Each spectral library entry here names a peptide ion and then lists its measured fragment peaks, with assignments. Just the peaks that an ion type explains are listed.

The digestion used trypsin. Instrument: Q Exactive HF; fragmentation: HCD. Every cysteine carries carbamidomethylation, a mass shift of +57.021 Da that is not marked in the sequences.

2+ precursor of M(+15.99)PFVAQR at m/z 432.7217
175.118  100 y(1); 101.071  98 Q immonium; 400.722  85 precursor-CH4SO++; 120.080  85 F immonium; 473.281  81 y(4);
374.213  72 y(3); 620.349  52 y(5); 181.096  42 b(2)-CH4SO; 717.403  40 y(6); 158.091  21 y(1)-NH3;
359.207  16 y(6)++; 112.087  15 R-NH3 immonium; 328.164  13 b(3)-CH4SO; 286.149  13 y(2)-NH3; 357.187  12 y(3)-NH3
Match confidence: 99%